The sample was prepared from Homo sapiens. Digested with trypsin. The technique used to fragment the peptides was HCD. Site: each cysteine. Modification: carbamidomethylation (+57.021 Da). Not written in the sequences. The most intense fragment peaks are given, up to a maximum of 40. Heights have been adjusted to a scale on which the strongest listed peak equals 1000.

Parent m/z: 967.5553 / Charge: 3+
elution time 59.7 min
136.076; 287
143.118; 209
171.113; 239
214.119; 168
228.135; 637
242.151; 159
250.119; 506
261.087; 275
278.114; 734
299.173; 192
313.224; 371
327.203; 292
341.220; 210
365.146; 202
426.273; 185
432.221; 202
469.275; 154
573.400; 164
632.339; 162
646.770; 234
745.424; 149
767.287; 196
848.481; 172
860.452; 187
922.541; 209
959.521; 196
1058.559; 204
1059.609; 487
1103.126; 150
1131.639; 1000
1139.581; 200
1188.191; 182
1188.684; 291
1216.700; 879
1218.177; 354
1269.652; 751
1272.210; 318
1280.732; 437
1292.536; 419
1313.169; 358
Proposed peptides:
1. VAGLQGLGSPALIRSMLLSNPHDLSLLK - 90%
Error: +4.3 ppm
Matched intensity: 49%
Backbone bonds with an ion: 10 of 27
Organism: Homo sapiens
Interpreted peaks:
a(2) 143.118
b(2) 171.113
b(3) 228.135
internal LQ 242.151
internal GLQ 299.173
a(4) 313.224
b(4) 341.220
b(5) 469.275
y(5) 573.400
y(8) 922.541
y(19)++ 1059.609
y(20)++ 1103.126
y(21)++ 1131.639
y(22)++ 1188.191
y(22)++ isotope 1188.684
y(23)++ 1216.700
y(24)-NH3++ 1272.210
y(24)++ 1280.732